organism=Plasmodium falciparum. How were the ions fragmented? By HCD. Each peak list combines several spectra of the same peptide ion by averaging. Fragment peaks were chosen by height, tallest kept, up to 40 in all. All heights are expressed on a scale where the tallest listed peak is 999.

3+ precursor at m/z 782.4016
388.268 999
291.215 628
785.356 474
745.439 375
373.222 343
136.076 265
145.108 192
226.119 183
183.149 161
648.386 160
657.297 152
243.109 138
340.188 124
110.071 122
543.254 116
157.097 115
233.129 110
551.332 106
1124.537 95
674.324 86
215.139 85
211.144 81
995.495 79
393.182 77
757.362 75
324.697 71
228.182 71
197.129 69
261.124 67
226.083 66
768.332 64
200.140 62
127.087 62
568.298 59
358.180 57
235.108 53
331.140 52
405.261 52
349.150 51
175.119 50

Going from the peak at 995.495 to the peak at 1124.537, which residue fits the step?
With a residue mass of 129.043, glutamate (E) matches the gap of 129.042.

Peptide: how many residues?
The peptide is 18 residues long.

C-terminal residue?
It is lysine (K).

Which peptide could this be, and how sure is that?
(+144.10)-DGPENQPIEIDFTPPYPK(+144.10) [0.99]

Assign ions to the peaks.
- y1, 291.215
- y2, 388.268
- y3, 551.332
- y4, 648.386
- y4^2, 324.697
- y5, 745.439
- y5^2, 373.222
- b4, 543.254
- b5, 657.297
- b6, 785.356
- b8, 995.495
- b9, 1124.537
- b6-NH3, 768.332
- a6, 757.362
- int(PI-CO), 183.149
- int(PI), 211.144
- int(QP), 226.119
- int(PY-CO), 233.129
- int(NQ), 243.109
- int(PY), 261.124
- int(PIE), 340.188
- int(PPY), 358.180
- int(PIEID), 568.298
- Y immonium, 136.076
- intact tag, 145.108